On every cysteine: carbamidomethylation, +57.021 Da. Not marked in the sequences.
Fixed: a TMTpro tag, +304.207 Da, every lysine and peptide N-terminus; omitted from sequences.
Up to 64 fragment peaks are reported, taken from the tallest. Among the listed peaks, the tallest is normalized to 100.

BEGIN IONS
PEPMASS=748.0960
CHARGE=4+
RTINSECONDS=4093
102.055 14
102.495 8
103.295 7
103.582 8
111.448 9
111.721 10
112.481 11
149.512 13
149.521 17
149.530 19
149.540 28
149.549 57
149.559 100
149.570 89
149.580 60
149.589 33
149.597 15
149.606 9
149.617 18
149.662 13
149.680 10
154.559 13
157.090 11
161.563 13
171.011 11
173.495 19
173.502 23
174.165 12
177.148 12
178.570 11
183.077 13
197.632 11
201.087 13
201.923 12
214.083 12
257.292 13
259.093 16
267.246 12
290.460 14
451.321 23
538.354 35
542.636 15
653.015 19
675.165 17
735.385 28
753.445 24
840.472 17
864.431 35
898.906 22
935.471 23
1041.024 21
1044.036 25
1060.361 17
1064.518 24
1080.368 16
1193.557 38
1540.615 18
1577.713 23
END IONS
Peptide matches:
#1 AETEEAEEPEEDGEDNASGSASK [90%]
Formula: C108[13C]14H191N27[15N]4O55
Theoretical neutral mass: 2988.3453 Da
Backbone bonds with an ion: 9 of 22
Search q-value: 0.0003
Neutral mass: 2988.355 Da
Assignments: y(1) at 451.321, y(2) at 538.354, y(5) at 753.445, y(6) at 840.472, y(15)^2 at 898.906, b(4) at 735.385, b(5) at 864.431, b(6) at 935.471, b(7) at 1064.518, b(8) at 1193.557, Imm-E at 102.055

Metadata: Sample organism: Mus musculus. Protease: trypsin. Fragmentation by HCD; spectra measured on Orbitrap Fusion.